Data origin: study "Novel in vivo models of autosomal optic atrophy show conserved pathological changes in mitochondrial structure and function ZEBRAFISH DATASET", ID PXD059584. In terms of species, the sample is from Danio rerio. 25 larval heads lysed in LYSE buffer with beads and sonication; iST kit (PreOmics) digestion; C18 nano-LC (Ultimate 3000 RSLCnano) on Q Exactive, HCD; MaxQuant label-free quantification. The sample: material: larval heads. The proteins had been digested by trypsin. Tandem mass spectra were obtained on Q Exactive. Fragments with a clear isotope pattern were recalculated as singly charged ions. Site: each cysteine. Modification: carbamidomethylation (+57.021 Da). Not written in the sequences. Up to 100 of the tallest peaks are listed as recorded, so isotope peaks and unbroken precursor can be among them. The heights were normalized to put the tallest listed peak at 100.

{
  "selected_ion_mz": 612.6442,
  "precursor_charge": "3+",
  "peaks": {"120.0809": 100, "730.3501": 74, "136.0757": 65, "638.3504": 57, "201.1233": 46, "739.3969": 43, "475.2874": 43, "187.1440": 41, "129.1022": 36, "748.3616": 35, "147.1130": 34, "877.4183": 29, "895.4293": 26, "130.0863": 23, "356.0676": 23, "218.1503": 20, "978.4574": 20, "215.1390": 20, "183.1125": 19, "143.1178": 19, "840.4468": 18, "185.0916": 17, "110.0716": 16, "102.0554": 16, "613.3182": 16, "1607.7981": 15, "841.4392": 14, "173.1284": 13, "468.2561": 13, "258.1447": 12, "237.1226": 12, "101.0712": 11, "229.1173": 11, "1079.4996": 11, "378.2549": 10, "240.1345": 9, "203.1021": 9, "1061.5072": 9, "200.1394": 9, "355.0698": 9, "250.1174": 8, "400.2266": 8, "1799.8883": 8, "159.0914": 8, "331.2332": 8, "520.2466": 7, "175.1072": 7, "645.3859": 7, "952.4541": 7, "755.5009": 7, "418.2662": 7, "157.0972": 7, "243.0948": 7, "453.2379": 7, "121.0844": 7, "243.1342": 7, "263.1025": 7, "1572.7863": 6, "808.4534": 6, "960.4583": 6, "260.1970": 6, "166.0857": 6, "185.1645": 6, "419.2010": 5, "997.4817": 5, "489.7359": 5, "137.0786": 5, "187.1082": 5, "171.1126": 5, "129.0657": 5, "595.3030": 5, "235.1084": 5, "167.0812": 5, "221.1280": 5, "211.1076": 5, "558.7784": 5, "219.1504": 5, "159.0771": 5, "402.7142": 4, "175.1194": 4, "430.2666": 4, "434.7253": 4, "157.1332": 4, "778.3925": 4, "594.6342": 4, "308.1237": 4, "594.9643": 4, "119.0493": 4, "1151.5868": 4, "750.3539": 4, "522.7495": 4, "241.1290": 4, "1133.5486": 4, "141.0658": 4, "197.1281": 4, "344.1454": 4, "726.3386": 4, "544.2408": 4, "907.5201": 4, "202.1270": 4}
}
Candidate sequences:
#1 EVTRFDFTTTYGSLAK	99%
Modified residues: none; Elemental formula: C83H126N20O27; Precursor mass error: +0.3 ppm; Intensity explained: 63%; Bonds covered: 11 of 15; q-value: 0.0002; Source protein: Fibronectin (fn1b, A2CEW3); Order taken from the database: E1-V2, T3-D6
Matched peaks:
a1+: 102.0554
immonium F: 120.0809
immonium F 13C: 121.0844
y1-H2O+: 129.1022
y1-NH3+: 130.0863
immonium Y: 136.0757
immonium Y 13C: 137.0786
y1+: 147.1130
internal TT-CO: 175.1072
internal TT-H2O: 185.0916
y2-H2O+: 200.1394
a2+: 201.1233
a2+ 13C: 202.1270
internal TT: 203.1021
b2-H2O+: 211.1076
y2+: 218.1503
b2+: 229.1173
internal FD-CO: 235.1084
internal GSL-H2O: 240.1345
internal GSL: 258.1447
internal FD: 263.1025
internal YGS: 308.1237
y3+: 331.2332
y4+: 418.2662
internal RFD: 419.2010
b4-H2O+: 468.2561
y5+: 475.2874
b8-H2O++: 489.7359
y6+: 638.3504
b6-H2O+: 730.3501
y7+: 739.3969
b6+: 748.3616
y8+: 840.4468
b7-H2O+: 877.4183
b7+: 895.4293
b8-H2O+: 978.4574
y14+: 1607.7981